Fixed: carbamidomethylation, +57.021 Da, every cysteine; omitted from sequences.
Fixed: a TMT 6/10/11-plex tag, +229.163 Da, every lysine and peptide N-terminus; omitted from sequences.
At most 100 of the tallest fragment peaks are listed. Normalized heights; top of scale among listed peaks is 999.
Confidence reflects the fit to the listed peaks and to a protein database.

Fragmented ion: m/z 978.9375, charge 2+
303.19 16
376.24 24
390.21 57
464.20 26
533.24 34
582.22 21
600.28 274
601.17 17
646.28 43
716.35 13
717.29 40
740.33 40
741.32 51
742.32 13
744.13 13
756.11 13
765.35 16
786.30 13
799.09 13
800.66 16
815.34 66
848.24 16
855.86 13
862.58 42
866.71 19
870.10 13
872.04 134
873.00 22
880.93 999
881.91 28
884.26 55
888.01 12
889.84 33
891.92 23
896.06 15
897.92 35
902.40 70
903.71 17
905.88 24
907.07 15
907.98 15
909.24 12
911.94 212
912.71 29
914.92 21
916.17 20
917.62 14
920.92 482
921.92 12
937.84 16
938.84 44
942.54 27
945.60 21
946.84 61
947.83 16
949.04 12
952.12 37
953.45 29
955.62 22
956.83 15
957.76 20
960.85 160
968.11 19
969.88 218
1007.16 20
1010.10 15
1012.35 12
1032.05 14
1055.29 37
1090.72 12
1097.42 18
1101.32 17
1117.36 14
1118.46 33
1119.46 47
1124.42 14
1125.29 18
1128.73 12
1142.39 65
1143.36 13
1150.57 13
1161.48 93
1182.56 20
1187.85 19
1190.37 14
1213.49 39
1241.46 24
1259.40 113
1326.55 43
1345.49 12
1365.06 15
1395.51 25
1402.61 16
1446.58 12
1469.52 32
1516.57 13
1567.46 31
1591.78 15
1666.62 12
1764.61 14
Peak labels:
y3	390.21
b2	464.20
b3-H3PO4	533.24
y5-H2O	582.22
y5	600.28
y5 M+1	601.17
b4-H3PO4	646.28
b5-H3PO4	717.29
b5	815.34
b6-H2O	884.26
b6	902.40
parent-H2O(2+)	969.88
y9	1055.29
y10	1142.39
y10 M+1	1143.36
y11	1213.49
b10-H3PO4	1259.40
y12	1326.55
y13-H3PO4	1395.51
b12-H3PO4	1469.52
b12	1567.46
Call: SFS(ph)LASSSNS(ph)PISQR [85%] / S(ph)FSLASSSNS(ph)PISQR [5%]
Localization is not certain.
Modified residues: phosphorylation on S3 and phosphorylation on S10; Theoretical neutral mass: 1955.8594 Da; Matched intensity: 27%; Taxon: Homo sapiens; Order not shown by the fragments: S1-F2, S7-S10, P11-I12, S13-R15

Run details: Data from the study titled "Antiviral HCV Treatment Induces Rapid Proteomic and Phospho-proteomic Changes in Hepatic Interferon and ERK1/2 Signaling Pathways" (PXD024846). The sample material stems from Homo sapiens. Sample conditions: material: liver biopsy; clinical group: chronic hepatitis C virus infection; treatment: before and after direct-acting antiviral therapy mixed in TMT plex. Source instrument: Orbitrap Fusion. Fragments were measured at unit resolution, so match them within 0.5 m/z.